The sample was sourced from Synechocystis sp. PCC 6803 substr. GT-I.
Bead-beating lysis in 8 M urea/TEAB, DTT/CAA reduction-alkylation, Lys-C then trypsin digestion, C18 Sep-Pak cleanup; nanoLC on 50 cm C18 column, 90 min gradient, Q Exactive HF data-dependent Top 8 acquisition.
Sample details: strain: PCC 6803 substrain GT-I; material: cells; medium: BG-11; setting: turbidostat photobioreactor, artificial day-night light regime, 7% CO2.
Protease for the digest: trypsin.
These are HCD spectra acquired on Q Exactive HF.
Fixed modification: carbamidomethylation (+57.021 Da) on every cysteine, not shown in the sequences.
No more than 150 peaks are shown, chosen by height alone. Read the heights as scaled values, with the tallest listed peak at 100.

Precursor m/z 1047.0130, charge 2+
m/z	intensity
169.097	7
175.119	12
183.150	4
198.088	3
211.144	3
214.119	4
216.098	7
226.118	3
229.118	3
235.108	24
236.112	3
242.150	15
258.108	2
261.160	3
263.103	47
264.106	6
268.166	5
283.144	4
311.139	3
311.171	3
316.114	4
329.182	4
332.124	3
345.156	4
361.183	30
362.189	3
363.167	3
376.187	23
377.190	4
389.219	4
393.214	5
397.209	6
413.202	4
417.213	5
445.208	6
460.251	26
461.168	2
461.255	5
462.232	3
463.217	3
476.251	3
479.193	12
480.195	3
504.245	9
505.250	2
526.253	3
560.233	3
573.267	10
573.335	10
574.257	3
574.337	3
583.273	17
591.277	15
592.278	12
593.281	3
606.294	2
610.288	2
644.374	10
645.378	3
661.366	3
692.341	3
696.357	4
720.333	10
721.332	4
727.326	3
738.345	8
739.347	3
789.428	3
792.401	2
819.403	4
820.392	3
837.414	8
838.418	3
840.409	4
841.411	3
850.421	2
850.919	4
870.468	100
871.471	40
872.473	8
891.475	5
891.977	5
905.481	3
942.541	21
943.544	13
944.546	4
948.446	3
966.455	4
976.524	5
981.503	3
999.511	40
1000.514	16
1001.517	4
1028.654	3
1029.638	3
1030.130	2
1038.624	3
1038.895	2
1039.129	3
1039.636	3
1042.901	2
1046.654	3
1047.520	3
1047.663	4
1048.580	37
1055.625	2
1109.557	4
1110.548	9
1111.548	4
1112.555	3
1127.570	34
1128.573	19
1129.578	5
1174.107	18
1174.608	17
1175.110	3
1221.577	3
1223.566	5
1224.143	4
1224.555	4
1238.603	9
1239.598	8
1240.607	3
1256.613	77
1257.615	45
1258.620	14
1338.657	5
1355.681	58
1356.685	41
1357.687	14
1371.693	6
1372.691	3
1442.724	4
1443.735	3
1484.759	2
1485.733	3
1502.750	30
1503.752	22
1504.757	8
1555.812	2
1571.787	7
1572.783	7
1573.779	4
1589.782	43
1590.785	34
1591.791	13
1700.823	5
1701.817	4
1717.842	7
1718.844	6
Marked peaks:
| m/z | ion |
|---|---|
| 175.119 | y(1) |
| 361.183 | y(3) |
| 460.251 | y(4) |
| 573.335 | y(5) |
| 644.374 | y(6) |
| 870.468 | y(8) |
| 999.511 | y(9) |
| 1127.570 | y(10) |
| 1256.613 | y(11) |
| 1355.681 | y(12) |
| 1502.750 | y(13) |
| 1589.782 | y(14) |
| 1717.842 | y(15) |
| 263.103 | b(2) |
| 376.187 | b(3) |
| 504.245 | b(4) |
| 591.277 | b(5) |
| 738.345 | b(6) |
| 837.414 | b(7) |
| 966.455 | b(8) |
| 1223.566 | b(10) |
| 981.503 | y(9)-H2O |
| 1109.557 | y(10)-H2O |
| 1110.548 | y(10)-NH3 |
| 1238.603 | y(11)-H2O |
| 1338.657 | y(12)-NH3 |
| 1485.733 | y(13)-NH3 |
| 1700.823 | y(15)-NH3 |
| 850.421 | y(15)-H2O 2+ |
| 573.267 | b(5)-H2O |
| 574.257 | b(5)-NH3 |
| 720.333 | b(6)-H2O |
| 819.403 | b(7)-H2O |
| 820.392 | b(7)-NH3 |
| 948.446 | b(8)-H2O |
| 235.108 | a(2) |
| 476.251 | a(4) |
| 198.088 | internal QS-H2O |
| 216.098 | internal QS |
| 229.118 | internal VE |
| 242.150 | internal LQ |
| 258.108 | internal EQ |
| 261.160 | internal FL |
| 311.171 | internal LQS-H2O |
| 329.182 | internal LQS |
| 345.156 | internal QSF-H2O |
| 363.167 | internal QSF |
| 389.219 | internal FLQ |
| 462.232 | internal QSFV |
| 463.217 | internal SFVE |
| 236.112 | a(2) 13C |
| 264.106 | b(2) 13C |
| 362.189 | y(3) 13C |
| 377.190 | b(3) 13C |
| 461.255 | y(4) 13C |
| 505.250 | b(4) 13C |
| 574.337 | y(5) 13C |
| 645.378 | y(6) 13C |
| 721.332 | b(6)-H2O 13C |
| 739.347 | b(6) 13C |
| 838.418 | b(7) 13C |
| 850.919 | y(15)-H2O 2+ 13C |
| 871.471 | y(8) 13C |
| 872.473 | y(8) 13C2 |
| 1000.514 | y(9) 13C |
| 1001.517 | y(9) 13C2 |
| 1111.548 | y(10)-NH3 13C |
| 1112.555 | y(10)-NH3 13C2 |
| 1128.573 | y(10) 13C |
| 1129.578 | y(10) 13C2 |
| 1239.598 | y(11)-H2O 13C |
| 1240.607 | y(11)-H2O 13C2 |
| 1257.615 | y(11) 13C |
| 1258.620 | y(11) 13C2 |
| 1356.685 | y(12) 13C |
| 1357.687 | y(12) 13C2 |
| 1503.752 | y(13) 13C |
| 1504.757 | y(13) 13C2 |
| 1590.785 | y(14) 13C |
| 1591.791 | y(14) 13C2 |
| 1701.817 | y(15)-NH3 13C |
| 1718.844 | y(15) 13C |
Candidate: DFLQSFVEQEPEAIVGER (99%)
Calculated mass: 2092.0113 Da | Mass error: +0.1 ppm | Share of listed intensity explained: 75% | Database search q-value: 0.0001 | Protein: Phycocyanin alpha phycocyanobilin lyase CpcF (cpcF, P72652) | Location: 186-203 | Taxon: Synechocystis sp. | Residues whose order the peaks leave open: D1-F2, P11-E12, G16-E17